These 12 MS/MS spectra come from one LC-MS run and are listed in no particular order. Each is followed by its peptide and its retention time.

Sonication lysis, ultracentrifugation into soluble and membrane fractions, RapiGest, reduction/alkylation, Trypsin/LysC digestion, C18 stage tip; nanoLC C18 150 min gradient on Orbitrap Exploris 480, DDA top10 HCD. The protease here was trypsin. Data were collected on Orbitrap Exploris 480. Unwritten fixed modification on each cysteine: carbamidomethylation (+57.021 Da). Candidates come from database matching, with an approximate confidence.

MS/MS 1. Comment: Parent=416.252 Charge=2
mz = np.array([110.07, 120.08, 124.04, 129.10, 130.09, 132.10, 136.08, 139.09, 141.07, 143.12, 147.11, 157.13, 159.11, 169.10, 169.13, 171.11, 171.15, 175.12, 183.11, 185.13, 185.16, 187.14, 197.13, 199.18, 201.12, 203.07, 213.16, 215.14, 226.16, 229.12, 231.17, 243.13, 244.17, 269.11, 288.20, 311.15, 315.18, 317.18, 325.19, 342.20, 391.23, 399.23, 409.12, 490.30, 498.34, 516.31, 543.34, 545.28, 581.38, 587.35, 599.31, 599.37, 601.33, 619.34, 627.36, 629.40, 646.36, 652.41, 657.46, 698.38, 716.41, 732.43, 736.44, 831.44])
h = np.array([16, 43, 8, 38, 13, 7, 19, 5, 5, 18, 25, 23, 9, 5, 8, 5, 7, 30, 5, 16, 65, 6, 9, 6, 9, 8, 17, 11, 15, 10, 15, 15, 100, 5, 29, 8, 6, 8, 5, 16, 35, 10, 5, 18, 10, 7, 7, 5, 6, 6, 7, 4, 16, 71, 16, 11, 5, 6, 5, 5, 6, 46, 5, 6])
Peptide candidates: {"VLEVFPK": "confident"}
Labelled peaks: [(147.11, "y1"), (244.17, "y2"), (391.23, "y3"), (490.30, "y4"), (619.34, "y5"), (732.43, "y6"), (213.16, "b2"), (342.20, "b3"), (129.10, "y1-H2O"), (130.09, "y1-NH3"), (226.16, "y2-H2O"), (601.33, "y5-H2O"), (185.16, "a2"), (201.12, "internal EV-CO"), (215.14, "internal LE-CO"), (229.12, "internal EV"), (243.13, "internal LE"), (120.08, "imm(F)")]
Retention time: 56.4 min

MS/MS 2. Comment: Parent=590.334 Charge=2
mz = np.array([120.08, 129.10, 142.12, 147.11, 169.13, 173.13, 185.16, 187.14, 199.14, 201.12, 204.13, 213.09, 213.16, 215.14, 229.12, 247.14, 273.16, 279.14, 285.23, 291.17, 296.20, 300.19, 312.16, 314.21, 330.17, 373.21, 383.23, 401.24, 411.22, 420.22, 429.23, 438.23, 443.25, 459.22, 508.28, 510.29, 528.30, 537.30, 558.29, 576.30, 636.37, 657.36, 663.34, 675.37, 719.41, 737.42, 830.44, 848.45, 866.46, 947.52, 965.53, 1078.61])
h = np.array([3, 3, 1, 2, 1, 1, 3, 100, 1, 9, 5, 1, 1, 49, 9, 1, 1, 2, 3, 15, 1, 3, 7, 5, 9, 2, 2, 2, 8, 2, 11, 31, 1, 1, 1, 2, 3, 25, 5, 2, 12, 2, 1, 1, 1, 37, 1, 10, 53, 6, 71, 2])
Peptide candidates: {"TLVETVVFSGK": "confident"}
Labelled peaks: [(147.11, "y1"), (204.13, "y2"), (291.17, "y3"), (438.23, "y4"), (537.30, "y5"), (636.37, "y6"), (737.42, "y7"), (866.46, "y8"), (965.53, "y9"), (1078.61, "y10"), (215.14, "b2"), (314.21, "b3"), (443.25, "b4"), (129.10, "y1-H2O"), (273.16, "y3-H2O"), (420.22, "y4-H2O"), (719.41, "y7-H2O"), (848.45, "y8-H2O"), (947.52, "y9-H2O"), (296.20, "b3-H2O"), (187.14, "a2"), (173.13, "internal TV-CO"), (185.16, "internal LV-CO"), (199.14, "internal VV"), (201.12, "internal TV"), (213.16, "internal LV"), (229.12, "internal VE"), (247.14, "internal VF"), (300.19, "internal TVV"), (312.16, "internal VET-H2O"), (330.17, "internal VET"), (429.23, "internal VETV"), (120.08, "imm(F)")]
Retention time: 60.3 min

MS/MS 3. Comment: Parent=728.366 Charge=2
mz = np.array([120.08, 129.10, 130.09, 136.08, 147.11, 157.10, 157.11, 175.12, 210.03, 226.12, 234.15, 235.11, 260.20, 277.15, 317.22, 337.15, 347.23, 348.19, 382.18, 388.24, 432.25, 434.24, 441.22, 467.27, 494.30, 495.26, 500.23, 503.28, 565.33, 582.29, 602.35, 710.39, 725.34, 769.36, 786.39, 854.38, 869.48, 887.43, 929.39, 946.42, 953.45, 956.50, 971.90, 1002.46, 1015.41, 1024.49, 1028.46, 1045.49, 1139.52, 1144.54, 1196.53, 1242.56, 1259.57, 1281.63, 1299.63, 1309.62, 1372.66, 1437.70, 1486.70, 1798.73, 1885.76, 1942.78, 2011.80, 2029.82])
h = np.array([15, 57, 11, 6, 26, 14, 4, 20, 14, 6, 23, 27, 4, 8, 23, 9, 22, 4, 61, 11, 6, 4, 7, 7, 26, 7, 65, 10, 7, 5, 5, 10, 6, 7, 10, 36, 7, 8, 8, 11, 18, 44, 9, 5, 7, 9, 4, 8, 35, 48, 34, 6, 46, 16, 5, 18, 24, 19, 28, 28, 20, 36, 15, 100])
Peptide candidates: {"RPMDPQEVADGLK": "confident"}
Labelled peaks: [(147.11, "y1"), (260.20, "y2"), (317.22, "y3"), (432.25, "y4"), (503.28, "y5"), (602.35, "y6"), (956.50, "y9"), (1299.63, "y12"), (500.23, "b4"), (725.34, "b6"), (854.38, "b7"), (953.45, "b8"), (1024.49, "b9"), (1139.52, "b10"), (1196.53, "b11"), (1309.62, "b12"), (129.10, "y1-H2O"), (130.09, "y1-NH3"), (1281.63, "y12-H2O")]
Retention time: 51.0 min

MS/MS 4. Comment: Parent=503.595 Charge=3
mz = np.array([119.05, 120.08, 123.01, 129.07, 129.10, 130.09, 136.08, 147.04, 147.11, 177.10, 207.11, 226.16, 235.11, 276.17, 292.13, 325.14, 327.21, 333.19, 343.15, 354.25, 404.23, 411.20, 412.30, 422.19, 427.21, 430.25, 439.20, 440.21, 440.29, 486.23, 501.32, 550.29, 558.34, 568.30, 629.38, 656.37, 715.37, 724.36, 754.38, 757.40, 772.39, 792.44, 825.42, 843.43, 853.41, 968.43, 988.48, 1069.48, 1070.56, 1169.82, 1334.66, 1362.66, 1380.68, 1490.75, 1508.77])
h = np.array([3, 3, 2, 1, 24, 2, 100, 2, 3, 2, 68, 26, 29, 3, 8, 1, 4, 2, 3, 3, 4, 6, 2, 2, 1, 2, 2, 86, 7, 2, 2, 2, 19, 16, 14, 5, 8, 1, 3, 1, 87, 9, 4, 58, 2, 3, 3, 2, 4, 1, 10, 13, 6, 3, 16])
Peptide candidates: {"RGLITDEERYEK": "confident"}
Labelled peaks: [(147.11, "y1"), (724.36, "y5"), (853.41, "y6"), (427.21, "y6++"), (968.43, "y7"), (1069.48, "y8"), (327.21, "b3"), (440.29, "b4"), (656.37, "b6"), (1070.56, "b9"), (1362.66, "b11"), (129.10, "y1-H2O"), (130.09, "y1-NH3"), (422.19, "y3-NH3"), (1334.66, "y11-H2O"), (412.30, "a4"), (1508.77, "prec"), (136.08, "imm(Y)")]
Retention time: 41.9 min

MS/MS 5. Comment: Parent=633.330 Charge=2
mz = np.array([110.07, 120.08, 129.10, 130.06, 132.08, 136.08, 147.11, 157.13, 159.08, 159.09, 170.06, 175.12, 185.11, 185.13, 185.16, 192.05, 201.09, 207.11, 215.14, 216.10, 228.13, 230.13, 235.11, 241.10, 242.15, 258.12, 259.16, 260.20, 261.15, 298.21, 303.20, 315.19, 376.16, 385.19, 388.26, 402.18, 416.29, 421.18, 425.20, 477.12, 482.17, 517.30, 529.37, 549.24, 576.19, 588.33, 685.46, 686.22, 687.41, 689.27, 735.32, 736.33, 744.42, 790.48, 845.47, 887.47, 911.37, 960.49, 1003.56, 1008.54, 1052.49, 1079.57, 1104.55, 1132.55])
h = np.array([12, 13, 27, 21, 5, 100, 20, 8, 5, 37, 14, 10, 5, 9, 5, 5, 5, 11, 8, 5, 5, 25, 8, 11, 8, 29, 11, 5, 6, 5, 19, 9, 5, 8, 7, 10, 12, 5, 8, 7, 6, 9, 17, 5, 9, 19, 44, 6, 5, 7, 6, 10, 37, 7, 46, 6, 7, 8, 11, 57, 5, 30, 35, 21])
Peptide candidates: {"WAYTGVAEQLK": "confident"}
Labelled peaks: [(147.11, "y1"), (260.20, "y2"), (388.26, "y3"), (517.30, "y4"), (588.33, "y5"), (687.41, "y6"), (744.42, "y7"), (845.47, "y8"), (1008.54, "y9"), (1079.57, "y10"), (258.12, "b2"), (421.18, "b3"), (129.10, "y1-H2O"), (230.13, "a2"), (159.08, "internal TG"), (201.09, "internal AE"), (207.11, "internal AY-CO"), (228.13, "internal GVA"), (235.11, "internal AY"), (242.15, "internal QL"), (136.08, "imm(Y)"), (159.09, "imm(W)")]
Retention time: 57.5 min

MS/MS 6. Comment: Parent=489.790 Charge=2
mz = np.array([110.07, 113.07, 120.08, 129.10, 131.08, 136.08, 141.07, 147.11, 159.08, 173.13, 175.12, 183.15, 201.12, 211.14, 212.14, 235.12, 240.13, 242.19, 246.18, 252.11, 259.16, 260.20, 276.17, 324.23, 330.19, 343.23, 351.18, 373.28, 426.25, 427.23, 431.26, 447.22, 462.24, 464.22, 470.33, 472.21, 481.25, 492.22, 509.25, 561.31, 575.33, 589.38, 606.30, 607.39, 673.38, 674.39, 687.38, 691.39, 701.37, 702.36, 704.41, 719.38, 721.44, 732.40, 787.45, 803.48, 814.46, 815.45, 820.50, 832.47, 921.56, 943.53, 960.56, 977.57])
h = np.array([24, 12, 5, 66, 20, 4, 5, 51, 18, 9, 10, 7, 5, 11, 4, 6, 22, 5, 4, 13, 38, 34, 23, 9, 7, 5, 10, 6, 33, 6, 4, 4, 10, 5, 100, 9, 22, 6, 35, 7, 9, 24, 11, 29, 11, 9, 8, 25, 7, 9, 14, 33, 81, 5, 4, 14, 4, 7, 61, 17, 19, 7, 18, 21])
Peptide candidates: {"GTVNHPILK": "confident"}
Labelled peaks: [(147.11, "y1"), (260.20, "y2"), (373.28, "y3"), (470.33, "y4"), (607.39, "y5"), (721.44, "y6"), (820.50, "y7"), (921.56, "y8"), (159.08, "b2"), (509.25, "b5"), (606.30, "b6"), (719.38, "b7"), (832.47, "b8"), (129.10, "y1-H2O"), (242.19, "y2-H2O"), (704.41, "y6-NH3"), (803.48, "y7-NH3"), (141.07, "b2-H2O"), (240.13, "b3-H2O"), (492.22, "b5-NH3"), (701.37, "b7-H2O"), (702.36, "b7-NH3"), (814.46, "b8-H2O"), (815.45, "b8-NH3"), (131.08, "a2"), (481.25, "a5"), (691.39, "a7"), (173.13, "internal TV-CO"), (183.15, "internal PI-CO"), (201.12, "internal TV"), (211.14, "internal PI"), (235.12, "internal HP"), (252.11, "internal NH"), (324.23, "internal PIL"), (351.18, "internal VNH"), (110.07, "imm(H)")]
Retention time: 38.1 min

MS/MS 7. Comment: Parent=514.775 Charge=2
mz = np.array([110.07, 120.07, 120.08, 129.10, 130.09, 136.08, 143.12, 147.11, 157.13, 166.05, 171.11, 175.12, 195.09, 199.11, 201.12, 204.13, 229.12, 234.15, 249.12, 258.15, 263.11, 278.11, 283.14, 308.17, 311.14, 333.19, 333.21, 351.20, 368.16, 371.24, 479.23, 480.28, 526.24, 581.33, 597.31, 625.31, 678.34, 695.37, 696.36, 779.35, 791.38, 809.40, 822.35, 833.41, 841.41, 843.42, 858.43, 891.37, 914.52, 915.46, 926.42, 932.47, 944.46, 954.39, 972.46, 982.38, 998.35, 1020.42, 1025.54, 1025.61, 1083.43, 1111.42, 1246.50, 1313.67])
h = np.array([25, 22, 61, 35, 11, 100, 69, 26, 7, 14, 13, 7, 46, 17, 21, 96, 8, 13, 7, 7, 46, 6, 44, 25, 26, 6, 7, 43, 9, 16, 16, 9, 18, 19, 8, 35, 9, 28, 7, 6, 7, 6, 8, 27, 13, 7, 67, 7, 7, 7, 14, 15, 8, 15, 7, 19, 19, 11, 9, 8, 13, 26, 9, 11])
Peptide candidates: {"GIYNTFVSK": "confident"}
Labelled peaks: [(147.11, "y1"), (234.15, "y2"), (333.21, "y3"), (480.28, "y4"), (581.33, "y5"), (695.37, "y6"), (858.43, "y7"), (171.11, "b2"), (129.10, "y1-H2O"), (130.09, "y1-NH3"), (678.34, "y6-NH3"), (841.41, "y7-NH3"), (143.12, "a2"), (120.08, "imm(F)"), (136.08, "imm(Y)")]
Retention time: 53.7 min

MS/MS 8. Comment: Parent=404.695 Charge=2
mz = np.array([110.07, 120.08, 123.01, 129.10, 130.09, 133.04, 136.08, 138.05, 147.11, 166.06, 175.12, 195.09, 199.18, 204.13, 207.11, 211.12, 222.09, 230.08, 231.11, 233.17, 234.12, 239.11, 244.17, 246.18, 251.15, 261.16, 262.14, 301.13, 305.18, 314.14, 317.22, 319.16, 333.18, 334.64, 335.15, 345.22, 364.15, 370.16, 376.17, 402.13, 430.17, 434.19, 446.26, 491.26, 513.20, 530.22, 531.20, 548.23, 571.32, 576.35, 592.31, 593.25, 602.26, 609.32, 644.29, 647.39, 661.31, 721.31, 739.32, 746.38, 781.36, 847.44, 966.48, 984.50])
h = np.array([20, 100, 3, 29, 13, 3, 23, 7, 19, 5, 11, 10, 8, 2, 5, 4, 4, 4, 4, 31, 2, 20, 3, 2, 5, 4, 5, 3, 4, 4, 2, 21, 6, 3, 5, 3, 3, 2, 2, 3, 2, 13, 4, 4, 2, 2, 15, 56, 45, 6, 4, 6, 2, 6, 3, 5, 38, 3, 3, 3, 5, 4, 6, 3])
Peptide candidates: {"FLNDGDK": "confident"}
Labelled peaks: [(147.11, "y1"), (262.14, "y2"), (319.16, "y3"), (434.19, "y4"), (548.23, "y5"), (661.31, "y6"), (261.16, "b2"), (129.10, "y1-H2O"), (130.09, "y1-NH3"), (531.20, "y5-NH3"), (644.29, "y6-NH3"), (530.22, "b5-NH3"), (233.17, "a2"), (230.08, "internal ND"), (402.13, "internal NDGD"), (120.08, "imm(F)")]
Looks chimeric with: LLHTHYEAVK, 3+, precursor 404.22. Ions: y2 246.18, y3 317.22, y4 446.26, y5 609.32, y6 746.38, y7 847.44, y8 984.50
Retention time: 38.1 min

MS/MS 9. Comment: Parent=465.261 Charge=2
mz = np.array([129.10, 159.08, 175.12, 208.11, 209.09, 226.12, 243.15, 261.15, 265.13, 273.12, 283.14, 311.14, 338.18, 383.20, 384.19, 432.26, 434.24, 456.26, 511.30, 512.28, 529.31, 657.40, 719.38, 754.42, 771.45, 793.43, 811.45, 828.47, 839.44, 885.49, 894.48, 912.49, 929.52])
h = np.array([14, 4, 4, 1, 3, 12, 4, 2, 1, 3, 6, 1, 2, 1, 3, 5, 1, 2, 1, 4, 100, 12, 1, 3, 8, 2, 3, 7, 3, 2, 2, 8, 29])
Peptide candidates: {"TGNKPGVTR": "confident"}
Labelled peaks: [(175.12, "y1"), (432.26, "y4"), (529.31, "y5"), (657.40, "y6"), (771.45, "y7"), (828.47, "y8"), (159.08, "b2"), (273.12, "b3"), (511.30, "y5-H2O"), (512.28, "y5-NH3"), (754.42, "y7-NH3"), (811.45, "y8-NH3"), (383.20, "b4-H2O"), (384.19, "b4-NH3"), (456.26, "prec-H2O++"), (929.52, "prec"), (243.15, "internal NK")]
Retention time: 26.5 min

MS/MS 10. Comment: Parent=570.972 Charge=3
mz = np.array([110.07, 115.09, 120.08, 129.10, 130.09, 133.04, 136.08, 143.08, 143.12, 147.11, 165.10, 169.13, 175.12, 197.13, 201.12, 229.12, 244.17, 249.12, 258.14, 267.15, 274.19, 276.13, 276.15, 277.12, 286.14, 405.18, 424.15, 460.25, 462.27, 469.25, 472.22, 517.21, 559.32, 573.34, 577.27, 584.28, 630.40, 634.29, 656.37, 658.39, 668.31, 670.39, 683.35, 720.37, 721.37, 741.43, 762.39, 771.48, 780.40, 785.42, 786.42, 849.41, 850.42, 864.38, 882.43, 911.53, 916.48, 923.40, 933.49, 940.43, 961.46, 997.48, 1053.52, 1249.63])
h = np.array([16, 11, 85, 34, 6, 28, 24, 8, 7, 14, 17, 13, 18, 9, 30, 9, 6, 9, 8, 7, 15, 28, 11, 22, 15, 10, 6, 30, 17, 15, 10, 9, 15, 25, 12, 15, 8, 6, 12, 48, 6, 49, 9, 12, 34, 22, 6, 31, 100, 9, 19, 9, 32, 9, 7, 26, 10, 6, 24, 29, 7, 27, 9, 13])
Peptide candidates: {"KYGLPVLCPVDHQGK": "confident"}
Labelled peaks: [(147.11, "y1"), (469.25, "y4"), (584.28, "y5"), (683.35, "y6"), (780.40, "y7"), (940.43, "y8"), (1053.52, "y9"), (1249.63, "y11"), (462.27, "b4"), (559.32, "b5"), (658.39, "b6"), (771.48, "b7"), (129.10, "y1-H2O"), (130.09, "y1-NH3"), (762.39, "y7-H2O"), (923.40, "y8-NH3"), (630.40, "a6"), (577.27, "internal PVDHQ"), (634.29, "internal PVDHQG"), (110.07, "imm(H)"), (133.04, "imm(C(cam))"), (136.08, "imm(Y)")]
Looks chimeric with: AAFEM[+15.9949]IGEVR, 2+, precursor 569.78. Ions: b2 143.08, y1 175.12, y2 274.19, y4 460.25, y5 573.34, y6 720.37, y7 849.41
Retention time: 53.8 min

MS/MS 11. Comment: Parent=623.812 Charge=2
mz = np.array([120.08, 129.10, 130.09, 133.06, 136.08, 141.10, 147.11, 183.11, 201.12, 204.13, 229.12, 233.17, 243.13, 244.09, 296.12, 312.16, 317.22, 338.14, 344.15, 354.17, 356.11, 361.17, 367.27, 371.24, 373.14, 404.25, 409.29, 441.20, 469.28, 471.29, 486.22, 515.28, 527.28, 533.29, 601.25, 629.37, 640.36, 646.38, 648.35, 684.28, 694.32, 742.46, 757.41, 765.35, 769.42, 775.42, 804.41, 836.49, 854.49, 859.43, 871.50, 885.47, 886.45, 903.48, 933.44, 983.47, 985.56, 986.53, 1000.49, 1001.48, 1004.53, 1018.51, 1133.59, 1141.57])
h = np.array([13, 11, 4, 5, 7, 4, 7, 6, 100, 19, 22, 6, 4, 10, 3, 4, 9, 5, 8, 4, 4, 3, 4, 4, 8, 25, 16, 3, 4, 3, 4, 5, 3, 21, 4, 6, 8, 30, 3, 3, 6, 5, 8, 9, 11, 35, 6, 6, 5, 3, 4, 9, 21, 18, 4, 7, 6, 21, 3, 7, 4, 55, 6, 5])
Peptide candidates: {"DLDQELESLGK": "confident"}
Labelled peaks: [(147.11, "y1"), (204.13, "y2"), (317.22, "y3"), (404.25, "y4"), (533.29, "y5"), (646.38, "y6"), (775.42, "y7"), (903.48, "y8"), (1018.51, "y9"), (229.12, "b2"), (344.15, "b3"), (601.25, "b5"), (129.10, "y1-H2O"), (130.09, "y1-NH3"), (515.28, "y5-H2O"), (757.41, "y7-H2O"), (885.47, "y8-H2O"), (886.45, "y8-NH3"), (1000.49, "y9-H2O"), (1001.48, "y9-NH3"), (201.12, "a2"), (243.13, "internal EL"), (244.09, "internal DQ"), (373.14, "internal DQE"), (486.22, "internal LDQE")]
Retention time: 63.2 min

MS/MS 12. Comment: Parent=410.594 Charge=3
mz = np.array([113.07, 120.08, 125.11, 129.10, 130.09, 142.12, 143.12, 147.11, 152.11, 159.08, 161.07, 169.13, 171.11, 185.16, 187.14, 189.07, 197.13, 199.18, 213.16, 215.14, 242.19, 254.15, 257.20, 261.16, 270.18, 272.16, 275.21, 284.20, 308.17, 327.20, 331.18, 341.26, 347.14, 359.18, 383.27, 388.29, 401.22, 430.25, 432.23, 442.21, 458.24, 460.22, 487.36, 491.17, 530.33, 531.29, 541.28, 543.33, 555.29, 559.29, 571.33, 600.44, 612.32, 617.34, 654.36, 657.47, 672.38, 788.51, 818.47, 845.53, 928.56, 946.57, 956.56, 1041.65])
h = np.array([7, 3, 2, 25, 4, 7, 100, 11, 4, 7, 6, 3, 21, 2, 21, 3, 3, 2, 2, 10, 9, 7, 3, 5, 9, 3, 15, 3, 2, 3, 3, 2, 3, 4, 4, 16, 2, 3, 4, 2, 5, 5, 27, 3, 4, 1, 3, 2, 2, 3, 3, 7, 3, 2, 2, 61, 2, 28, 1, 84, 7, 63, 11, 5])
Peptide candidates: {"GLLTGMGIVLKK": "confident"}
Labelled peaks: [(147.11, "y1"), (275.21, "y2"), (388.29, "y3"), (487.36, "y4"), (600.44, "y5"), (657.47, "y6"), (788.51, "y7"), (845.53, "y8"), (946.57, "y9"), (530.33, "y10++"), (171.11, "b2"), (284.20, "b3"), (129.10, "y1-H2O"), (130.09, "y1-NH3"), (257.20, "y2-H2O"), (928.56, "y9-H2O"), (1041.65, "y10-H2O"), (555.29, "b6-H2O"), (612.32, "b7-H2O"), (143.12, "a2"), (159.08, "internal TG"), (161.07, "internal GM-CO"), (185.16, "internal IV-CO"), (187.14, "internal LT-CO"), (189.07, "internal GM"), (197.13, "internal LT-H2O"), (213.16, "internal IV"), (215.14, "internal LT"), (242.19, "internal LK"), (254.15, "internal LTG-H2O"), (270.18, "internal GIV"), (272.16, "internal LTG"), (341.26, "internal VLK"), (347.14, "internal TGMG"), (359.18, "internal GMGI"), (383.27, "internal GIVL"), (401.22, "internal MGIV")]
Retention time: 62.1 min